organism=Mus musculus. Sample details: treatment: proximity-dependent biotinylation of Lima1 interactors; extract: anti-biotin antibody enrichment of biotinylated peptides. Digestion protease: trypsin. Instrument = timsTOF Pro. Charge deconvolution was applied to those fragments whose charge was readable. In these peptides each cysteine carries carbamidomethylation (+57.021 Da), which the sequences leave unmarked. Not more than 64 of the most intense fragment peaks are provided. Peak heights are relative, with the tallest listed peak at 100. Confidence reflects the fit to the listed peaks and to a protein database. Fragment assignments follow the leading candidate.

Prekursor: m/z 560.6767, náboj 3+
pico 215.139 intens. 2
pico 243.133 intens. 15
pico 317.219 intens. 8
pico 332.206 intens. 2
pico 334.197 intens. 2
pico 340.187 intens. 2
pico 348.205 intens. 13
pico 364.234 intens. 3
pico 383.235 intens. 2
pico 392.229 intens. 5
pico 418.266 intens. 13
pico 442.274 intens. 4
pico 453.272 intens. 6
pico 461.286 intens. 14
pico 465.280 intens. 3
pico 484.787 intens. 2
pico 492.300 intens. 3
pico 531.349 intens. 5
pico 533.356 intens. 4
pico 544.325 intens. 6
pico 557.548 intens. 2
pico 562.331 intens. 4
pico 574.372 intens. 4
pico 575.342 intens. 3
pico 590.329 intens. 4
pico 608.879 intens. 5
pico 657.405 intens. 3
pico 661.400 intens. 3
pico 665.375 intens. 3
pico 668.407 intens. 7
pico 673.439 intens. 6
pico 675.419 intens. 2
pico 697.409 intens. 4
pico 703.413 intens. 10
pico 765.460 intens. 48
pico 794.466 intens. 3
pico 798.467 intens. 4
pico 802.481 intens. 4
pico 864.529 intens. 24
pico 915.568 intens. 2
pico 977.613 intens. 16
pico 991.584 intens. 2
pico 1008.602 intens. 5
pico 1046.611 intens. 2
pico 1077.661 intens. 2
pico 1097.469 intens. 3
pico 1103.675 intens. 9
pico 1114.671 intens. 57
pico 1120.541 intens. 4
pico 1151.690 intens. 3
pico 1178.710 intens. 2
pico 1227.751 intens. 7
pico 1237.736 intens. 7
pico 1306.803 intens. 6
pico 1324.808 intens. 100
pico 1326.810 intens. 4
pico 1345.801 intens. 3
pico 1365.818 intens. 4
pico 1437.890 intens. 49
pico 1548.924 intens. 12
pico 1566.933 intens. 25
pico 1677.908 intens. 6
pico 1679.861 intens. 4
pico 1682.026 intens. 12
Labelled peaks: 1324.808 y12, 1114.671 y10, 1437.890 y13, 765.460 y7, 1566.933 y14, 864.529 y8, 977.613 y9, 243.133 b2, 461.286 int IPIH, 418.266 y4, 348.205 int PIH, 1548.924 y14-H2O, 703.413 b6, 317.219 y3, 1227.751 y11, 668.407 y6, 1306.803 y12-H2O, 453.272 b4, 531.349 y5, 442.274 y12(3+), 562.331 int PHITI, 465.280 int HITI, 657.405 int PIHIVP, 364.234 int IHI, 575.342 b10(2+), 1345.801 b12-H2O, 215.139 a2, 383.235 y7(2+), 675.419 a6, 915.568 b8, 340.187 int EIP
Sequence: IEIPIHIVPHITIGK
Probability correct: 0.99
Also possible: none close
Mods: none; Elemental formula: C80H134N20O19; Theoretical neutral mass: 1679.0134 Da; Precursor error: -3.1 ppm; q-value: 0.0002; From protein: Lys-63-specific deubiquitinase BRCC36 (Brcc3, P46737); Location: 187-201